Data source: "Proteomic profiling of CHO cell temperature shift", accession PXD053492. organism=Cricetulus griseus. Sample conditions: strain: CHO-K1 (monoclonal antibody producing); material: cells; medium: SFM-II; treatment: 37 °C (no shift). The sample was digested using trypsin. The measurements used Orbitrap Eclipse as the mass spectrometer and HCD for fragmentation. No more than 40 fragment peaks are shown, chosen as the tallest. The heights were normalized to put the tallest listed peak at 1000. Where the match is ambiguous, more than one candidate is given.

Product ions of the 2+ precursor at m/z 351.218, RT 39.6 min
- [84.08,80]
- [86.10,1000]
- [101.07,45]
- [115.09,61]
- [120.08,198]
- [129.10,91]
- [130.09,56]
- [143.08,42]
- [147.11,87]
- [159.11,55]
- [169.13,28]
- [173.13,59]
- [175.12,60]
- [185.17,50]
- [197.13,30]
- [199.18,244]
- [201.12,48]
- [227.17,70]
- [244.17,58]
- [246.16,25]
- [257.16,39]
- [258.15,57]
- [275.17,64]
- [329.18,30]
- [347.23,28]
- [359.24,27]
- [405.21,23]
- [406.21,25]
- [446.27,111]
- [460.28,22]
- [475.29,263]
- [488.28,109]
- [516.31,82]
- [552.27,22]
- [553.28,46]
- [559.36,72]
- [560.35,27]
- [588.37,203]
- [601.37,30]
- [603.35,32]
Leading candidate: AAVTLAR - likely, 80%
Ion assignments:
| m/z | ion |
|---|---|
| 86.10 | imm(L/I) |
| 559.36 | y5 |
| 115.09 | a2 |
| 175.12 | y1 |
| 143.08 | b2 |
| 359.24 | y3 |
| 246.16 | y2 |
| 460.28 | y4 |